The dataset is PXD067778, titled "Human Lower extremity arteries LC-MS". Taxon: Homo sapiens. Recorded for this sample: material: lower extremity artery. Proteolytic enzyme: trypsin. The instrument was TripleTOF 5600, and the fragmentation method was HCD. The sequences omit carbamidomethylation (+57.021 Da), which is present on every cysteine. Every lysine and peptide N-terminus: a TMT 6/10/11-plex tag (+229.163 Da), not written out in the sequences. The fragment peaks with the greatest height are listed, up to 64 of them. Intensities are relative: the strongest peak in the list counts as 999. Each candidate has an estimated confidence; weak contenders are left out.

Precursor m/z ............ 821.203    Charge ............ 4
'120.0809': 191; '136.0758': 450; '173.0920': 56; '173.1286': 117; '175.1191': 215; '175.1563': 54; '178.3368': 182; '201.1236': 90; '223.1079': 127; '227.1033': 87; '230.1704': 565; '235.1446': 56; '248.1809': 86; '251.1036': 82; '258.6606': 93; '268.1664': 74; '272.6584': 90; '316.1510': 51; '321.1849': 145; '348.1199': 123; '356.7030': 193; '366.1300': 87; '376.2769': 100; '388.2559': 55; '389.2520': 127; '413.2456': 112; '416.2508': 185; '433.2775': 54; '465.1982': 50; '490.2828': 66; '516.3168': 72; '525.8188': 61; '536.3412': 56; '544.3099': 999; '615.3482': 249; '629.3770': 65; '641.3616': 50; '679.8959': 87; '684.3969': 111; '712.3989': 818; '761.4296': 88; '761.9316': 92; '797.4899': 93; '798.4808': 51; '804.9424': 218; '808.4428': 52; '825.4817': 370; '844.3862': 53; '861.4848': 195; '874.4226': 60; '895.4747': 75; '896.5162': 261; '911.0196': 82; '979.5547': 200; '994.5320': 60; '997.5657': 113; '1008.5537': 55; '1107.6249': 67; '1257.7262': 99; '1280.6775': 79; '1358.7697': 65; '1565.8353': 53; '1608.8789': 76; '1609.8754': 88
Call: WQPAIATVDSYVISYTGEKVPEITR
Confidence: very strong, 99%
Other contenders: none close
Mods: only the fixed ones
Formula: C145[13C]8H239N33[15N]2O44
Theoretical neutral mass: 3280.7749 Da
Explained intensity: 76%
Bond coverage: 17 of 24
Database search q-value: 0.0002
Protein: Tenascin (TNC, P24821)
Species: Homo sapiens
Precursor neutral mass: 3280.783 Da
Residues the ladder does not order: V8-Y11, G17-E18, K19-V20, P21-E22, I23-T24
Ions assigned:
'120.0809': 191 (unassigned); '136.0758': 450 (Imm-Y); '173.0920': 56 (internal AT); '173.1286': 117 (internal TV-CO); '175.1191': 215 (y(1)); '175.1563': 54 (unassigned); '178.3368': 182 (unassigned); '201.1236': 90 (internal TV); '223.1079': 127 (internal SY-CO); '227.1033': 87 (internal PE); '230.1704': 565 (cleaved tag); '235.1446': 56 (unassigned); '248.1809': 86 (unassigned); '251.1036': 82 (internal SY); '258.6606': 93 (unassigned); '268.1664': 74 (unassigned); '272.6584': 90 (unassigned); '316.1510': 51 (internal TVD); '321.1849': 145 (unassigned); '348.1199': 123 (internal DSY-H2O); '356.7030': 193 (unassigned); '366.1300': 87 (internal DSY); '376.2769': 100 (unassigned); '388.2559': 55 (a(1)); '389.2520': 127 (y(3)); '413.2456': 112 (unassigned); '416.2508': 185 (b(1)); '433.2775': 54 (unassigned); '465.1982': 50 (internal VDSY); '490.2828': 66 (unassigned); '516.3168': 72 (a(2)); '525.8188': 61 (unassigned); '536.3412': 56 (y(7)++); '544.3099': 999 (b(2)); '615.3482': 249 (y(5)); '629.3770': 65 (y(9)++); '641.3616': 50 (b(3)); '679.8959': 87 (y(10)++); '684.3969': 111 (unassigned); '712.3989': 818 (b(4)); '761.4296': 88 (y(11)++); '761.9316': 92 (y(11)++ isotope); '797.4899': 93 (a(5)); '798.4808': 51 (unassigned); '804.9424': 218 (y(12)++); '808.4428': 52 (unassigned); '825.4817': 370 (b(5)); '844.3862': 53 (unassigned); '861.4848': 195 (y(13)++); '874.4226': 60 (unassigned); '895.4747': 75 (unassigned); '896.5162': 261 (b(6)); '911.0196': 82 (y(14)++); '979.5547': 200 (b(7)-H2O); '994.5320': 60 (unassigned); '997.5657': 113 (b(7)); '1008.5537': 55 (unassigned); '1107.6249': 67 (unassigned); '1257.7262': 99 (y(9)); '1280.6775': 79 (b(10)-H2O); '1358.7697': 65 (y(10)); '1565.8353': 53 (unassigned); '1608.8789': 76 (y(12)); '1609.8754': 88 (y(12) isotope)